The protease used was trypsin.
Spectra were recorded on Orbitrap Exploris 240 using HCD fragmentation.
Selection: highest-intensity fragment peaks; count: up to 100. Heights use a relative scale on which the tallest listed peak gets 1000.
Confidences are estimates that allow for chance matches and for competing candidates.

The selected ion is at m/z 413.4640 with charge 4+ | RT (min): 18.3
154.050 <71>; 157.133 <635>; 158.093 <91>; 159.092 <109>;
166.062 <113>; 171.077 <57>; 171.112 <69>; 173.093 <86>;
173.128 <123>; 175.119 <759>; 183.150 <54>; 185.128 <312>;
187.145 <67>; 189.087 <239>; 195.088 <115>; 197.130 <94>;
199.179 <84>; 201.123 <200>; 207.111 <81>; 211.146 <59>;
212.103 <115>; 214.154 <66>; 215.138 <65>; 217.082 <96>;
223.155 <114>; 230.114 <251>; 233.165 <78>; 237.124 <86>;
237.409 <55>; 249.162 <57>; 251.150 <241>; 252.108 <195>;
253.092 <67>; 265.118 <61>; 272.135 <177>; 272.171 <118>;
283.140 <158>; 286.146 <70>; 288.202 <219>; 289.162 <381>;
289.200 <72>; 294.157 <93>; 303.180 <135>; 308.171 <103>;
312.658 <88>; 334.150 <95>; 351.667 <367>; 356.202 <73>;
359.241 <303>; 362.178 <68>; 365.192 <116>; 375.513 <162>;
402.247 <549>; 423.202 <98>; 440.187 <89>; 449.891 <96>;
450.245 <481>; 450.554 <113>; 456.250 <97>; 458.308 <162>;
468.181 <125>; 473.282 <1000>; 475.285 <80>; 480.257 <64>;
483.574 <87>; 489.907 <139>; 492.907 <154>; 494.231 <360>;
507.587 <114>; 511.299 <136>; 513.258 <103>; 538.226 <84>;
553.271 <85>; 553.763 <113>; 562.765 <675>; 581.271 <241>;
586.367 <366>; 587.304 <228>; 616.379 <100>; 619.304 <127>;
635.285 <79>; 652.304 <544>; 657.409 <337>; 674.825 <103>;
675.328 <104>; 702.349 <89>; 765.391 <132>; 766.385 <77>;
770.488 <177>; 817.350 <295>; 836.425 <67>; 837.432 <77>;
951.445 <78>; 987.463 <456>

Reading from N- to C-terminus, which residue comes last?
R (arginine).

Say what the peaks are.
157.133 (a2), 158.093 (y1-NH3), 175.119 (y1), 185.128 (b2), 286.146 (y2-NH3), 294.157 (y4(2+)), 303.180 (y2), 308.171 (int(LHG)), 351.667 (y5(2+)), 375.513 (y9(3+)), 450.245 (y3), 480.257 (int(TQLH)), 492.907 (b13(3+)), 494.231 (y8(2+)), 513.258 (y13(3+)), 553.763 (y9-H2O(2+)), 562.765 (y9(2+)), 587.304 (y4), 619.304 (y10(2+)), 674.825 (b12(2+)), 675.328 (b12(2+)+i), 817.350 (y6), 987.463 (y8)

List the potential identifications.
LATQLHGIDDHFQR
Confidence: near certain

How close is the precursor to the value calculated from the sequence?
The calculated value is m/z 413.4641, and the resulting error is -0.3 ppm.

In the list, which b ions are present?
b2, b12 and b13.

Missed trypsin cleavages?
Missed cleavages: none.

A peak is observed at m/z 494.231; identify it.
At m/z 494.231 the ion is y8(2+), which denotes the last 8 residues (GIDDHFQR), charge 2+.